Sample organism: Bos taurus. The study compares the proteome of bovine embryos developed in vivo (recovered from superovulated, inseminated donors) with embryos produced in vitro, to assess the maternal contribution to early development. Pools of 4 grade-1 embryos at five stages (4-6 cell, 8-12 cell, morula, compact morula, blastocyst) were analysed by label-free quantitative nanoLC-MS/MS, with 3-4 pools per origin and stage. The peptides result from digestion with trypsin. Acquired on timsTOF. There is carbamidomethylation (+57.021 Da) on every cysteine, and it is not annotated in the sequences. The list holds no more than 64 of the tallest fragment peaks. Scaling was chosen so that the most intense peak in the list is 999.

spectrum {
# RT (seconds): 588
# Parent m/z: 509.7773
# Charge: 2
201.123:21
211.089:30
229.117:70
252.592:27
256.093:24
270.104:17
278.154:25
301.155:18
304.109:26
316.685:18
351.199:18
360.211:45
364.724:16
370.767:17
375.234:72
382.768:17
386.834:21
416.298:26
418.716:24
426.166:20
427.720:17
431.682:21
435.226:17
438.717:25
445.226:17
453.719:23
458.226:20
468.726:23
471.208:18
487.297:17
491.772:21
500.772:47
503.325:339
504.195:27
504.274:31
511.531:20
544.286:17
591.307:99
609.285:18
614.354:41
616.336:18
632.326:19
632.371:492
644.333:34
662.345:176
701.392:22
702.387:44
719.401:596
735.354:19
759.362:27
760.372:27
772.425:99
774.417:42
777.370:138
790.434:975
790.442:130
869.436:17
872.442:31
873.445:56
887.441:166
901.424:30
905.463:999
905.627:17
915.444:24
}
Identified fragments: 416.298 -> y3+ +LRK, 503.325 -> y4+ +S, 632.371 -> y5+ +E, 316.685 -> y5++, 719.401 -> y6+ +S, 360.211 -> y6++, 790.442 -> y7+ +A, 905.463 -> y8+ +D, 229.117 -> b2+ +LD, 872.442 -> b8+, 614.354 -> y5-H2O+, 701.392 -> y6-H2O+, 702.387 -> y6-NH3+, 351.199 -> y6-H2O++, 772.425 -> y7-H2O+, 887.441 -> y8-H2O+, 427.720 -> b8-H2O++, 201.123 -> a2+, 500.772 -> precursor-H2O++
Top candidate: LDASESLRK (confidence 99%)
Mods: none; Elemental formula: C42H75N13O16; Precursor error: -5.3 ppm; Explained intensity: 57%; Source protein: Clathrin heavy chain 1 (CLTC, P49951); Stretches of unproven order: L7-R8